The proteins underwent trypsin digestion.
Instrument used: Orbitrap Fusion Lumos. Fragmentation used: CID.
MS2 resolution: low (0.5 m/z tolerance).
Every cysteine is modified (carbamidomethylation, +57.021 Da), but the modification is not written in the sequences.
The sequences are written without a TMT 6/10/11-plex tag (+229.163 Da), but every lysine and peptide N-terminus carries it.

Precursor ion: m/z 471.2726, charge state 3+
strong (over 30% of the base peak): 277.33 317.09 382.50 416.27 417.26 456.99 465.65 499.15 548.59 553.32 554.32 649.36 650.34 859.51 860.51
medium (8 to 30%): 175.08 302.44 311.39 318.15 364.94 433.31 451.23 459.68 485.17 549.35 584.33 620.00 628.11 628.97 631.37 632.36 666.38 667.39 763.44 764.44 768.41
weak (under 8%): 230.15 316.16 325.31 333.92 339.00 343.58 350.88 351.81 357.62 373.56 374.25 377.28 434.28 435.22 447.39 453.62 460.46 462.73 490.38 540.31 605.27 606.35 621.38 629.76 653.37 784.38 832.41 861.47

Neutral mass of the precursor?
M = (m/z − 1.00728) × 3 = 1410.796 Da.

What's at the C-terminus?
Arginine (R)

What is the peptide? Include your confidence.
FGNTPLHVAAR
Confidence: almost certain
Other possibilities: none in contention

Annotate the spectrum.
175.08: y1
317.09: y3
416.27: y4
553.32: y5
277.33: y5++
666.38: y6
333.92: y6++
763.44: y7
382.50: y7++
377.28: b1
649.36: b4
859.51: b6
499.15: b7++
548.59: b8++
584.33: b9++
631.37: b4-H2O
364.94: b5-H2O++
621.38: a4
465.65: prec-H2O+++

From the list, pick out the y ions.
y1, y3, y4, y5, y6 and y7.

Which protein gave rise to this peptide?
Serine/threonine-protein phosphatase 6 regulatory ankyrin repeat subunit C (ANKRD52, Q8NB46), residues 338 to 348.

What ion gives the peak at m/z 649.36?
Assignment for m/z 649.36: b4, i.e. the first 4 residues (FGNT), charge 1+.